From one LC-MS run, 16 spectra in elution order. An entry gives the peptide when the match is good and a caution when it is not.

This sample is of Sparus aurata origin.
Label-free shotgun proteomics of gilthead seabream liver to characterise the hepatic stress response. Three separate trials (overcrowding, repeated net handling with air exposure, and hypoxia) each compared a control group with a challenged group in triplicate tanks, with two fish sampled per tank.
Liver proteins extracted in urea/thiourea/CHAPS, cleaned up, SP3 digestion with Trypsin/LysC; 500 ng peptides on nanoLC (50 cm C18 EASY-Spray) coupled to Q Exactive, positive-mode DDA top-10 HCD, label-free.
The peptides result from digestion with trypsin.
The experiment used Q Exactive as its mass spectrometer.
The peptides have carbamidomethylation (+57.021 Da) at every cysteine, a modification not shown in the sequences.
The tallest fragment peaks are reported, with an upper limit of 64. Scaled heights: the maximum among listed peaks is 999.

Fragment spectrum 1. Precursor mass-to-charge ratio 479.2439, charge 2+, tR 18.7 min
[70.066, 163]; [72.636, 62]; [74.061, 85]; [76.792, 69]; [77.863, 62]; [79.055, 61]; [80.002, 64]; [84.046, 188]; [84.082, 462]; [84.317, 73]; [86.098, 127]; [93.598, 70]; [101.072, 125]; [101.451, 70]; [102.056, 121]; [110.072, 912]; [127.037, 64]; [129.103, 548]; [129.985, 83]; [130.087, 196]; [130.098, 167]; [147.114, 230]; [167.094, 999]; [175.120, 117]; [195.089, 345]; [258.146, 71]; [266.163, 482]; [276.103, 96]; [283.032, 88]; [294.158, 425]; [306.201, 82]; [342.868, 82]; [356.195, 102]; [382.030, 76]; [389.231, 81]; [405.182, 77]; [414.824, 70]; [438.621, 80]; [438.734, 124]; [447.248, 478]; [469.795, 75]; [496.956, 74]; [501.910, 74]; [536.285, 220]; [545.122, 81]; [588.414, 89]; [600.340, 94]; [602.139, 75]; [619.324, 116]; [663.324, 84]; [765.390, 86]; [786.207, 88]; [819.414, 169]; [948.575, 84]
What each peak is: none made
Top candidate: no reliable match

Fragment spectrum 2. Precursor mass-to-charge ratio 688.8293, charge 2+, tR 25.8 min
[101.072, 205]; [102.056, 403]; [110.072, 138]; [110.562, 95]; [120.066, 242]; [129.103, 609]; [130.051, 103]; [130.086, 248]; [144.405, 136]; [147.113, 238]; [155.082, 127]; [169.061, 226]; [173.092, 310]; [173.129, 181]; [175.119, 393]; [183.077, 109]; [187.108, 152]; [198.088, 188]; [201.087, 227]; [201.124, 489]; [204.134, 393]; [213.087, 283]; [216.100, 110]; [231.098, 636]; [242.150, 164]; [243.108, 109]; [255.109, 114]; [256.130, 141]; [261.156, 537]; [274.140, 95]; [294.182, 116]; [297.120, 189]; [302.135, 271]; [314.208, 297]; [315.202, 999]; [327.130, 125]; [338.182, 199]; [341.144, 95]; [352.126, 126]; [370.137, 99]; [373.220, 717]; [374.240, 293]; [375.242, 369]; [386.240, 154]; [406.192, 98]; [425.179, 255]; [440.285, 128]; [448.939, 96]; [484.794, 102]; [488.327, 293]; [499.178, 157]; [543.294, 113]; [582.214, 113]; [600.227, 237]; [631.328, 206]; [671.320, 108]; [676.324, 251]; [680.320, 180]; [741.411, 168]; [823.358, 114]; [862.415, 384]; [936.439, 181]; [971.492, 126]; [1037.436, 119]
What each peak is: none made
Top candidate: no peptide assigned

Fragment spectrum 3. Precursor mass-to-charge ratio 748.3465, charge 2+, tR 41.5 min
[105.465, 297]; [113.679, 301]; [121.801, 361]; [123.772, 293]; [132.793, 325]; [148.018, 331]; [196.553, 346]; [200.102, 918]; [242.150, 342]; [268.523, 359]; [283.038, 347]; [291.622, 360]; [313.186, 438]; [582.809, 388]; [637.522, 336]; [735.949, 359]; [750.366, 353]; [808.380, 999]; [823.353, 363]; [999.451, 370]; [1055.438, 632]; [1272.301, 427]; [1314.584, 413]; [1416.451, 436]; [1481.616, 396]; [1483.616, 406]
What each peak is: 808.38 [y7+] | 1055.44 [y9+] | 200.10 [b3+] | 313.19 [b4+] | 242.15 [int(GAL)]
Top candidate: AGALQCSPNDSFTK (90%)

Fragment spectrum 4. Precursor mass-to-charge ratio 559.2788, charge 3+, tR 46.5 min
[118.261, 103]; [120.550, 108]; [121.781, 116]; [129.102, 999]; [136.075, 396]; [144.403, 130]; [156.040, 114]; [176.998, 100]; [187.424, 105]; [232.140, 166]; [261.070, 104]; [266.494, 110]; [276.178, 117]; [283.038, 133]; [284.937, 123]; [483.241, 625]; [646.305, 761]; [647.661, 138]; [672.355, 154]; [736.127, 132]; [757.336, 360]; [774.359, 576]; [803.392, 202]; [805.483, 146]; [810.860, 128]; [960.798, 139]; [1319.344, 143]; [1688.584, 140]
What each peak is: 232.14 [y2+] | 483.24 [y5+] | 646.31 [y6+] | 774.36 [y7+] | 672.36 [b6+] | 803.39 [b7+] | 757.34 [y7-NH3+] | 136.08 [immonium Y]
Top candidate: IKLDSDMVQYGGHGR (85%); else none of these (15%)

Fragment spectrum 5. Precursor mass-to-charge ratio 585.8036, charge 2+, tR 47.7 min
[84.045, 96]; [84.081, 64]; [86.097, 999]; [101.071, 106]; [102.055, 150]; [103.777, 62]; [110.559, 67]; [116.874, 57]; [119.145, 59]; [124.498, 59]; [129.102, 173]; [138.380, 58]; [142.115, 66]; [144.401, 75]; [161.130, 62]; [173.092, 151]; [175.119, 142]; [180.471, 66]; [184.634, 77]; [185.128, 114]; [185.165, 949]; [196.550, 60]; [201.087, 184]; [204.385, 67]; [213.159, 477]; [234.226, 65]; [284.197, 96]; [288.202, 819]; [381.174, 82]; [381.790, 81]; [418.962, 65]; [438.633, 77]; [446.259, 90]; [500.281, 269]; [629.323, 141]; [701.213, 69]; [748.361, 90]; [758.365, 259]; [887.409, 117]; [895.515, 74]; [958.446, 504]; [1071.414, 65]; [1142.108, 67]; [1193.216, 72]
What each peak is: 175.12 [y1+] | 288.20 [y2+] | 500.28 [y4+] | 629.32 [y5+] | 758.37 [y6+] | 887.41 [y7+] | 958.45 [y8+] | 213.16 [b2+] | 284.20 [b3+] | 185.17 [a2+] | 173.09 [int(AE-CO)] | 185.13 [int(LA)] | 201.09 [int(AE)] | 84.05 [immonium E-H2O] | 86.10 [immonium L/I] | 102.06 [immonium E]
Top candidate: VLAEEEPDLR (99%)

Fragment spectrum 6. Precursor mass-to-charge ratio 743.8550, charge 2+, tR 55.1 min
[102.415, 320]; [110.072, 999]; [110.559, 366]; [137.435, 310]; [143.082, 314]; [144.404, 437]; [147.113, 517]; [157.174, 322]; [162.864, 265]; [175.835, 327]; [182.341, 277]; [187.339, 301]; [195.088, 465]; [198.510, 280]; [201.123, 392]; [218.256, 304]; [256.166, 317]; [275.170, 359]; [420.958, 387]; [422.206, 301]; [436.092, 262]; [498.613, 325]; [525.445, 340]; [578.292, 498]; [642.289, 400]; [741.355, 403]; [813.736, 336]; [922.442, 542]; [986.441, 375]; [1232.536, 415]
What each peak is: 147.11 [y1+] | 422.21 [y4+] | 642.29 [y6+] | 741.36 [y7+] | 986.44 [y10+] | 143.08 [b2+] | 256.17 [b3+] | 201.12 [y2-NH3+] | 578.29 [y6-CH4SO+] | 922.44 [y10-CH4SO+]
Top candidate: AALSGTGGMVGYGM[Oxidation]AK (90%)

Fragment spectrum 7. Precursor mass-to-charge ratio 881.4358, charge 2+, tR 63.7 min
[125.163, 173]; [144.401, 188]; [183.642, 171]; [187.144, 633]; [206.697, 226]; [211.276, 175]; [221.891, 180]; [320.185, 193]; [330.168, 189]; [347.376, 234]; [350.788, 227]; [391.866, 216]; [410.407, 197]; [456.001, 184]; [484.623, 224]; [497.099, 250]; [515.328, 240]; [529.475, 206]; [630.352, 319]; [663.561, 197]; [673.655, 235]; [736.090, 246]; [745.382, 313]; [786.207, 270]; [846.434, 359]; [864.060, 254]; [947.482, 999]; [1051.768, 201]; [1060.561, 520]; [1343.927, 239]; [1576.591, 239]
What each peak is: 515.33 [y4+] | 630.35 [y5+] | 745.38 [y6+] | 846.43 [y7+] | 947.48 [y8+] | 1060.56 [y9+] | 330.17 [b3+] | 187.14 [a2+]
Top candidate: TIDSGNNLTTDDIVQR (90%)

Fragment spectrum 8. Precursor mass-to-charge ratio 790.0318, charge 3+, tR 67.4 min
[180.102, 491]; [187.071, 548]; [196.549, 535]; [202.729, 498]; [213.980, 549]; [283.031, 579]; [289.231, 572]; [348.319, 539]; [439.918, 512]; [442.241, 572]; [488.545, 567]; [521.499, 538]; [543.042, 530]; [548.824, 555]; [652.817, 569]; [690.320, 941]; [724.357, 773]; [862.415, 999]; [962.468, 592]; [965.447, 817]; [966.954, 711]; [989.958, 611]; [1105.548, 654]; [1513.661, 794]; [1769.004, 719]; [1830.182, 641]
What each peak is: 862.42 [y8+] | 1105.55 [y10+] | 962.47 [y17++] | 187.07 [b2+]
Top candidate: ADEESLPEQTYKDESDAATLR (60%); else none of these (40%)

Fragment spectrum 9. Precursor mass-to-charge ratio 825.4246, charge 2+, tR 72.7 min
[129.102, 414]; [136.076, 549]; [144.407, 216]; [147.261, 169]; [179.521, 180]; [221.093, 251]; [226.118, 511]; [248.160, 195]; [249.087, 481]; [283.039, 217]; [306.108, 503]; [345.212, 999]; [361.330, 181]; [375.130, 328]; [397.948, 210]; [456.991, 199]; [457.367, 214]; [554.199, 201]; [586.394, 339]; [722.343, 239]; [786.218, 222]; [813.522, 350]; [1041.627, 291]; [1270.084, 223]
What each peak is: 248.16 [y2+] | 722.34 [y6+] | 129.10 [y1-H2O+]
Top candidate: KIEGGIQTTEDVMTK (60%); else none of these (40%)

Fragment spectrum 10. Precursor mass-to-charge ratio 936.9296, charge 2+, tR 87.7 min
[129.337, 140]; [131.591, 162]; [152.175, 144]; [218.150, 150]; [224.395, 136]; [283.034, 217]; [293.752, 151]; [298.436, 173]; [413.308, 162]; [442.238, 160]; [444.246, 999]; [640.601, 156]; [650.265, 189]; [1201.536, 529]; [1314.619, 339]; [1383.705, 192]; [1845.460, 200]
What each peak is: 218.15 [y2+] | 444.25 [y4+] | 1201.54 [y11+] | 1314.62 [y12+]
Top candidate: LDDSQLGSTDYSFPEAK (90%)

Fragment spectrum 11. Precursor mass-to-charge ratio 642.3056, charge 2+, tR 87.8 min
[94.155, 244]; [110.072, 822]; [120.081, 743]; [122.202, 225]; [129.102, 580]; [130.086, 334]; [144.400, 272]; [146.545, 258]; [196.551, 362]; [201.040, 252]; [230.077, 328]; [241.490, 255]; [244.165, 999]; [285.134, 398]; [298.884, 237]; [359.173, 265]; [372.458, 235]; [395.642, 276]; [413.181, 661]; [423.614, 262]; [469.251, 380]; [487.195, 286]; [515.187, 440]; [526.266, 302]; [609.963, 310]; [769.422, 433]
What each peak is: 244.17 [y2+] | 769.42 [y6+] | 515.19 [b4+] | 129.10 [y1-H2O+] | 130.09 [y1-NH3+] | 487.20 [a4+] | 413.18 [int(PWE)] | 526.27 [int(PWEI)] | 110.07 [immonium H] | 120.08 [immonium F]
Top candidate: DDFHPWEIPK (60%); else none of these (40%)

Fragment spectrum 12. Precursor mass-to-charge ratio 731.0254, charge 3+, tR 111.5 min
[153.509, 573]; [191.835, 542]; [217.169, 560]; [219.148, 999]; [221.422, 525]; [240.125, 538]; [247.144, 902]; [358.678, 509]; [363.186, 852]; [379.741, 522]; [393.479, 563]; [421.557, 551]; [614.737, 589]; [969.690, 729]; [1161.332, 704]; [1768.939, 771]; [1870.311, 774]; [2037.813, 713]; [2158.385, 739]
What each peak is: 363.19 [y3+] | 247.14 [b2+] | 219.15 [a2+]
Top candidate: VFLLTEHCDVDGIESLTDK (60%); else none of these (40%)

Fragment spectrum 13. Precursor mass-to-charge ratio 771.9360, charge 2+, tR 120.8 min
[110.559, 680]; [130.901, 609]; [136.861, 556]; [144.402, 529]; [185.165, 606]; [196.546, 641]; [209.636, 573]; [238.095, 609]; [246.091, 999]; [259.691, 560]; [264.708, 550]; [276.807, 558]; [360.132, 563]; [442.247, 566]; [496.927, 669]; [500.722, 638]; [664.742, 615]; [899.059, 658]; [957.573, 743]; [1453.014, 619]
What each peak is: 957.57 [y8+] | 246.09 [b2+] | 360.13 [b3+]
Top candidate: NMNLLNTQLQILK (90%)

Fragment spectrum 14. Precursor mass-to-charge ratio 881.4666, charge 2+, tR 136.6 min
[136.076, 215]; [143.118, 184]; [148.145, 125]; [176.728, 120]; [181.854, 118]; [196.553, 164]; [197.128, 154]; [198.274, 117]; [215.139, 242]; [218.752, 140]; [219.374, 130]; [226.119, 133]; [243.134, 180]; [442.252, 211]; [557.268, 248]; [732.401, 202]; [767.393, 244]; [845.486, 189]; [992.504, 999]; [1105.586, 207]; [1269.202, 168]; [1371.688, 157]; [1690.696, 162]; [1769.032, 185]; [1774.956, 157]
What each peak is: 767.39 [y6+] | 992.50 [y8+] | 1105.59 [y9+] | 243.13 [b2+] | 215.14 [a2+] | 226.12 [int(PQ)] | 136.08 [immonium Y]
Top candidate: ELLDSVLPQLYNETK (90%)

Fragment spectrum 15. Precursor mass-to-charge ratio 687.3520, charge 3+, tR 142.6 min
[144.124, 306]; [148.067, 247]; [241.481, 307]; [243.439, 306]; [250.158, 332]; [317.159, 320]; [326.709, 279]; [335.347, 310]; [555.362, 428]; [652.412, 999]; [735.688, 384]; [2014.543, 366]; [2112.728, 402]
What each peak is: 555.36 [y5+] | 652.41 [y6+] | 326.71 [y6++]
Top candidate: FANAEHWLEYFPPLAVR (60%); else none of these (40%)

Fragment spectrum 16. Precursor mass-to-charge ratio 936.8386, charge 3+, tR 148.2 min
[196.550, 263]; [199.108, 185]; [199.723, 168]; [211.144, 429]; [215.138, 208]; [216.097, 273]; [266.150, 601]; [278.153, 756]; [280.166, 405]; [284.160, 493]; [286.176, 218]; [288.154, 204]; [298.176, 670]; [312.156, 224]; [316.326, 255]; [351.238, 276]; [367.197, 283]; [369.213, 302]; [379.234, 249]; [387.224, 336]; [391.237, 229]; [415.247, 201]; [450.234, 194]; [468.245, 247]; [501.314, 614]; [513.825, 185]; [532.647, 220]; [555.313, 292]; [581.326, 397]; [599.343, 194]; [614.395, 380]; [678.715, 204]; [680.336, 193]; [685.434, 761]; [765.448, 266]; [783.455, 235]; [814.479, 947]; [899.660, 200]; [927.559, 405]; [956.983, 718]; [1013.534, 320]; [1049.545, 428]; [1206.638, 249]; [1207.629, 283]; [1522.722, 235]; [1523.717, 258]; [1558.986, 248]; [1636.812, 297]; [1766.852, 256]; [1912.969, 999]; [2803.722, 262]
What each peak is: 278.15 [y2+] | 391.24 [y3+] | 1912.97 [y15+] | 956.98 [y15++] | 1013.53 [y16++] | 1206.64 [y20++] | 211.14 [b2+] | 298.18 [b3+] | 599.34 [b6+] | 783.46 [b8+] | 280.17 [b3-H2O+] | 379.23 [b4-H2O+] | 581.33 [b6-H2O+] | 765.45 [b8-H2O+] | 266.15 [int(PSV-H2O)] | 284.16 [int(PSV)] | 286.18 [int(TIA)] | 288.15 [int(SVT)] | 387.22 [int(TTIA)]
Top candidate: LPSVTTIAIPEGYNWRELLTYIMK (90%)
Further peaks fit a co-eluting peptide: ISQIQEYVDYNGGPGVQHIALNTSDIIEAIVNLR, charge 4, m/z 935.74; its peaks: 501.31 [y4+] | 614.40 [y5+] | 685.43 [y6+] | 814.48 [y7+] | 927.56 [y8+]